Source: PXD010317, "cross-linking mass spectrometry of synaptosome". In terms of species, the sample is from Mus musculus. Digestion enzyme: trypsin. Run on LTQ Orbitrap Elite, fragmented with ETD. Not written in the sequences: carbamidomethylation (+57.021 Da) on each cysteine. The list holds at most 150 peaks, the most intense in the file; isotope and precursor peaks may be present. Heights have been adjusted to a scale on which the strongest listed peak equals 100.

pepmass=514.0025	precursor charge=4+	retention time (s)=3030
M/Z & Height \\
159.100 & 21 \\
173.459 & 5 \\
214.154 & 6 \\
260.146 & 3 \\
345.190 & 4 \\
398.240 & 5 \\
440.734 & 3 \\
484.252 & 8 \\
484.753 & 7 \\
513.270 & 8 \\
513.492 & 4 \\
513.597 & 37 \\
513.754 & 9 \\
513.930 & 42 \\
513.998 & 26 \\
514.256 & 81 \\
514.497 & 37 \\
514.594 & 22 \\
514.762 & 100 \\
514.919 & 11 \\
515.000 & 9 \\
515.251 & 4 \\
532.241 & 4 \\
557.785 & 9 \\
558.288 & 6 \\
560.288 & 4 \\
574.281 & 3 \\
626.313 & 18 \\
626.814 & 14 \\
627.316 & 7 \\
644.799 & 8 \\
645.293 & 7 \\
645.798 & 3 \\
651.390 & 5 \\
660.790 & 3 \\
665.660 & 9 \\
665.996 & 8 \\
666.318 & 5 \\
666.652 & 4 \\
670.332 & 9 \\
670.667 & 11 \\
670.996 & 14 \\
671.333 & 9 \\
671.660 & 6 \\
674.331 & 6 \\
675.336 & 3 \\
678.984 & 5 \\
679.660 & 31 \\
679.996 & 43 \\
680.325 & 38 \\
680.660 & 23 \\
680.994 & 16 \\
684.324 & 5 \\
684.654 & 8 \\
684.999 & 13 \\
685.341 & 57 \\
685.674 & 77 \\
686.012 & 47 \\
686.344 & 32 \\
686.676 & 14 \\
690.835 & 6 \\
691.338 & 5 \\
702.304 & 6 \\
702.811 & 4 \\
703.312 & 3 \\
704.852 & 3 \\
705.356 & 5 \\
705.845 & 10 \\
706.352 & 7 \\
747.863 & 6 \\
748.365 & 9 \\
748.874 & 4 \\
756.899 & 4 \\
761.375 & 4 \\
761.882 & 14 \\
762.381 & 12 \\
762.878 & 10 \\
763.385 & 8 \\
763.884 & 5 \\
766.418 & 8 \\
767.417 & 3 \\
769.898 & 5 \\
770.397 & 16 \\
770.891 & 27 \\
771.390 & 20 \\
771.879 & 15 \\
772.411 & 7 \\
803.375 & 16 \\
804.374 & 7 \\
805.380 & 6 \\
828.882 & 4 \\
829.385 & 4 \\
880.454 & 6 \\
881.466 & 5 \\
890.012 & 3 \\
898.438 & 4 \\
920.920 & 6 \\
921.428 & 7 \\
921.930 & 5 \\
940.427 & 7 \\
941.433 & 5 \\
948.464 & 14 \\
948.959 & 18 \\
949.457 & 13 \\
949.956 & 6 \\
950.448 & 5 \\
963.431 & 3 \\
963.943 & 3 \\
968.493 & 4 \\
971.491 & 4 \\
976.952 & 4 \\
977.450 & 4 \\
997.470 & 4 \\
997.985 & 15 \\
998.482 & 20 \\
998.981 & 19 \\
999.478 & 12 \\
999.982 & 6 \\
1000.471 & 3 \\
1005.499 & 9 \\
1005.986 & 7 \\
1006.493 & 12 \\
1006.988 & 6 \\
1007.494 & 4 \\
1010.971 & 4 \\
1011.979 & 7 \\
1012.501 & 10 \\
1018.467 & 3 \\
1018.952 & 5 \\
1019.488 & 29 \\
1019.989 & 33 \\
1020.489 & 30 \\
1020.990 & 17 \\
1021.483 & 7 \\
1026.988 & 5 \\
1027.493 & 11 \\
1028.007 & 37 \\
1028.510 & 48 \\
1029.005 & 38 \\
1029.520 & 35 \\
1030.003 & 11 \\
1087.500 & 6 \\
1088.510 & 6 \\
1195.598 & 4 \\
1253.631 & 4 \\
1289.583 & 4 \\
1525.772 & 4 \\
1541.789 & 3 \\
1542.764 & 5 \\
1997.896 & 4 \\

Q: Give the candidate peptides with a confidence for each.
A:
- VPSPRPDNSFHENNVSTR (prob. 0.99)

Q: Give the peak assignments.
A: 159.100 z1; 214.154 c2; 260.146 z2; 398.240 c4; 440.734 c8(2+); 484.252 c9(2+); 484.753 c9(2+) 13C; 513.998 prec(4+); 557.785 c10(2+); 558.288 c10(2+) 13C; 560.288 z5; 626.313 c11(2+); 626.814 c11(2+) 13C; 627.316 c11(2+) 13C2; 644.799 z11(2+); 651.390 c6; 675.336 z6+1; 684.999 prec(3+); 690.835 c12(2+); 691.338 c12(2+) 13C; 702.304 z12(2+); 702.811 z12(2+) 13C; 703.312 z12(2+) 13C2; 747.863 c13(2+); 748.365 c13(2+) 13C; 766.418 c7; 767.417 c7 13C; 803.375 z7; 804.374 z7 13C; 805.380 z7 13C2; 828.882 z14(2+); 829.385 z14(2+) 13C; 880.454 c8; 920.920 z16(2+); 921.428 z16(2+) 13C; 921.930 z16(2+) 13C2; 940.427 z8; 941.433 z8 13C; 948.464 c17(2+); 948.959 c17(2+) 13C; 949.457 c17(2+) 13C2; 949.956 c17(2+) 13C3; 1026.988 prec(2+); 1027.493 prec(2+) 13C; 1087.500 z9; 1088.510 z9+1; 1289.583 z11+1

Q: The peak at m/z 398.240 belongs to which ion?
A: m/z 398.240 is due to c4, that is, the first 4 residues (VPSP), charge 1+.